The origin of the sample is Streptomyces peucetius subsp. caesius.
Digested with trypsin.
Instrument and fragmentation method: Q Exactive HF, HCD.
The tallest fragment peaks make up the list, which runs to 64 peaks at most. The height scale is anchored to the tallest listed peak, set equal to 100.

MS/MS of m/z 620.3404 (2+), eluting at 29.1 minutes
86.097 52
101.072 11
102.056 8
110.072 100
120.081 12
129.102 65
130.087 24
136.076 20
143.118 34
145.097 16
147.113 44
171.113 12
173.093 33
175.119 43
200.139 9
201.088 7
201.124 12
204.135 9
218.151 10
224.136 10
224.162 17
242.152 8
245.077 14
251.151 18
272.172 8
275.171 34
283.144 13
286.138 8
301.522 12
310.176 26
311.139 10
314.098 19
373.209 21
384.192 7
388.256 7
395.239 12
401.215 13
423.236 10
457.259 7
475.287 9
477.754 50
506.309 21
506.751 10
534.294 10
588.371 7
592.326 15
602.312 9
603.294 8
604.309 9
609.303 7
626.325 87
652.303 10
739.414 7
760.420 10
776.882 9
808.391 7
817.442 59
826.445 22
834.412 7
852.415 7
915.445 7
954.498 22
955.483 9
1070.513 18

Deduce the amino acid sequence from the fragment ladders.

Precursor m/z = 620.3404, charge = 2+, neutral mass = 1238.666 Da.

Take water plus a proton (19.018) as the start and read the y series from the C-terminus:
y1 147.113: +128.095 = K
y2 218.151: +71.038 = A
y3 275.171: +57.020 = G
y4 388.256: +113.085 = L/I
y5 475.287: +87.031 = S
y6 588.371: +113.084 = L/I
y8 760.420: +172.049 = a gap that fits D + G (order open)
y9 817.442: +57.022 = G
y10 954.498: +137.056 = H
From the end of the y ladder to the whole peptide (MH+): 285.18 = a stretch of undetermined residues

b ladder, starting at 1.007 for a proton, read from the N-terminus:
b2 173.093: +172.086 = a gap that fits A + T (order open)
b4 423.236: +250.143 = a gap that fits H + L/I (order open)
b? 652.303: +229.067 = a gap that fits D + N (order open)
b? 852.415: +200.112 = a gap that fits L/I + S, or T + V (order open)

Between the cleavages of b 173.093 and y 954.498, by the precursor mass: 113.09 = L/I

Reading, N- to C-terminus: <172.086>LHG<172.049>LSLGAK (unresolved stretches are given as masses). I and L are not distinguished.

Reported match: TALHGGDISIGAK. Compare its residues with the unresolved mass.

TA weighs 172.085, for the gap of 172.086.
GD weighs 172.048, for the gap of 172.049.
Calculated mass 1238.662 Da; observed 1238.666 Da.

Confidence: very strong
Labelled peaks:
imm. L/I 86.097
imm. H 110.072
y1-H2O 129.102
y1-NH3 130.087
a2 145.097
y1 147.113
b2 173.093
y2-H2O 200.139
y2-NH3 201.124
y2 218.151
int(IGA) 242.152
int(LH) 251.151
y3 275.171
y4 388.256
a4 395.239
b4 423.236
y5 475.287
y10²⁺ 477.754
y11²⁺ 534.294
y6 588.371
b7 652.303
y8 760.420
y9 817.442
b9-H2O 834.412
b9 852.415
y10 954.498
Likely co-fragmented peptide: AVDESIPQPER, charge 2, m/z 620.81; its peaks: b2 171.113, y1 175.119, b3 286.138, y3 401.215, y5 626.325, y6 739.414, y7 826.445, y8 955.483, y9 1070.513